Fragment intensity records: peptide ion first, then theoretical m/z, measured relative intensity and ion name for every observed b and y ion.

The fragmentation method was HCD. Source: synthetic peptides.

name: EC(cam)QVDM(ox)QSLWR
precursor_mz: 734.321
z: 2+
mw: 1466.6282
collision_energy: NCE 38
peaks:
  175.1190: 999  # y1
  290.0805: 486  # b2
  361.1983: 884  # y2
  418.1391: 238  # b3
  474.2823: 362  # y3
  561.3143: 789  # y4
  689.3729: 624  # y5
  836.4083: 359  # y6
  951.4353: 598  # y7
  1050.5037: 292  # y8
  1178.5623: 140  # y9

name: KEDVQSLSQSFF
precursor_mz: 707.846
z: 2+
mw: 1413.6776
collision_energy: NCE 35
peaks:
  166.0863: 999  # y1
  258.1448: 174  # b2
  313.1547: 749  # y2
  373.1718: 237  # b3
  444.2271: 362  # b8²⁺
  472.2402: 345  # b4
  551.7724: 142  # b10²⁺
  600.2988: 358  # b5
  687.3308: 570  # b6
  800.4149: 771  # b7
  887.4469: 333  # b8
  1015.5055: 274  # b9
  1102.5375: 324  # b10

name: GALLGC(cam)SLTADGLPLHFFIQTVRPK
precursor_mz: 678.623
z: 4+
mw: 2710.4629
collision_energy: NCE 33
peaks:
  129.0659: 71  # b2
  147.1128: 37  # y1
  242.1499: 999  # b3
  244.1656: 66  # y2
  355.2340: 123  # b4
  400.2667: 82  # y3
  412.2554: 37  # b5
  494.9575: 56  # y12³⁺
  499.3351: 58  # y4
  600.3828: 169  # y5
  636.8642: 264  # y10²⁺
  659.3181: 84  # b7
  693.4062: 57  # y11²⁺
  728.4413: 208  # y6
  741.9326: 928  # y12²⁺
  798.4747: 102  # y13²⁺
  826.9854: 348  # y14²⁺
  841.5254: 112  # y7
  884.4988: 525  # y15²⁺
  885.4877: 245  # y24³⁺
  920.0174: 619  # y16²⁺
  970.5413: 680  # y17²⁺
  988.5938: 173  # y8
  1027.0833: 147  # y18²⁺
  1070.5994: 240  # y19²⁺
  1135.6622: 179  # y9
  1272.7212: 81  # y10
  1482.8580: 117  # y12

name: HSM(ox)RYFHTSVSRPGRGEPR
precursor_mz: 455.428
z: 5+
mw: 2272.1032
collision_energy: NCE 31
peaks:
  175.1190: 407  # y1
  225.0982: 166  # b2
  264.6210: 36  # b4²⁺
  272.1717: 999  # y2
  370.8757: 48  # y10³⁺
  384.7092: 273  # y7²⁺
  399.8864: 72  # y11³⁺
  401.2143: 58  # y3
  433.5690: 284  # y12³⁺
  458.2358: 86  # y4
  479.2553: 278  # y13³⁺
  502.5737: 75  # b12³⁺
  506.2758: 68  # y9²⁺
  528.2781: 205  # y14³⁺
  534.9247: 55  # b13³⁺
  582.6325: 134  # y15³⁺
  599.3260: 169  # y11²⁺
  649.8499: 145  # y12²⁺

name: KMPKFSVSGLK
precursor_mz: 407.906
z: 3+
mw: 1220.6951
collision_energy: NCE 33
peaks:
  147.1128: 894  # y1
  159.1128: 211  # y3²⁺
  260.1427: 102  # b2
  260.1969: 230  # y2
  317.2183: 298  # y3
  357.1955: 140  # b3
  404.2504: 999  # y4
  433.2607: 184  # y8²⁺
  481.7871: 474  # y9²⁺
  485.2905: 43  # b4
  503.3188: 354  # y5
  538.3021: 53  # b10²⁺
  547.3074: 100  # y10²⁺
  590.3508: 890  # y6
  737.4192: 935  # y7
  865.5142: 314  # y8
  962.5670: 139  # y9

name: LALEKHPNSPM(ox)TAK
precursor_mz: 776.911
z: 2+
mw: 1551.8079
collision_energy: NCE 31
peaks:
  147.1128: 77  # y1
  185.1284: 198  # b2
  218.1499: 66  # y2
  298.2125: 180  # b3
  319.1976: 75  # y3
  427.2551: 263  # b4
  499.7398: 102  # y9²⁺
  555.3501: 123  # b5
  563.2858: 158  # y5
  563.7873: 128  # y10²⁺
  617.8161: 21  # b11²⁺
  628.3086: 81  # y11²⁺
  650.3178: 66  # y6
  668.3399: 42  # b12²⁺
  684.8506: 172  # y12²⁺
  692.4090: 120  # b6
  703.8585: 72  # b13²⁺
  720.3692: 70  # y13²⁺
  764.3607: 65  # y7
  789.4617: 21  # b7
  861.4135: 999  # y8
  903.5047: 44  # b8
  990.5367: 68  # b9
  998.4724: 359  # y9
  1126.5674: 93  # y10
  1234.6249: 24  # b11
  1255.6100: 53  # y11
  1368.6940: 24  # y12